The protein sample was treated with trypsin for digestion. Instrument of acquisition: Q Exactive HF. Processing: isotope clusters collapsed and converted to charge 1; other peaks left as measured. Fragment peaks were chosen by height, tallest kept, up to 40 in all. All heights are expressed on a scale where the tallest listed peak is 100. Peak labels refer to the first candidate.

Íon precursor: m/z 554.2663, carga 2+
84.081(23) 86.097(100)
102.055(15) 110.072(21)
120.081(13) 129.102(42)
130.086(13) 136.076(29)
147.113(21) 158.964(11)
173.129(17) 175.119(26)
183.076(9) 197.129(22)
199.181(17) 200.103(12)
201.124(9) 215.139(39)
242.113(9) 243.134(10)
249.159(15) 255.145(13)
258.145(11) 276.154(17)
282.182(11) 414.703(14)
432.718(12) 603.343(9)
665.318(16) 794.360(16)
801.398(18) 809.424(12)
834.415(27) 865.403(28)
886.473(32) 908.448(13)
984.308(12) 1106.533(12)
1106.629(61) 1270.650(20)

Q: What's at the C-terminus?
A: K (lysine).

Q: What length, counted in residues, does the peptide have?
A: The peptide has 9 residues.

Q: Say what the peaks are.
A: y1 +K (147.113), y2 +E (276.154), y5 +M(+15.99)LE (665.318), y6 +E (794.360), y7 +A (865.403), b2 +EL (243.134), y1-H2O (129.102), y1-NH3 (130.086), y2-H2O (258.145), y7-CH4SO (801.398), a1 (102.055), a2 (215.139), immonium K-NH3 (84.081), immonium L/I (86.097)

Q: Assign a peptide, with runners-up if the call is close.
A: ELAEM(+15.99)LEEK, probability 0.99

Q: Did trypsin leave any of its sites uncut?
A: No site was missed.

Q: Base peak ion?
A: The peak at m/z 86.097 is the ion immonium L/I, which here means the immonium ion of leucine or isoleucine.

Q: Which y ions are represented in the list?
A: y1, y2, y5, y6 and y7.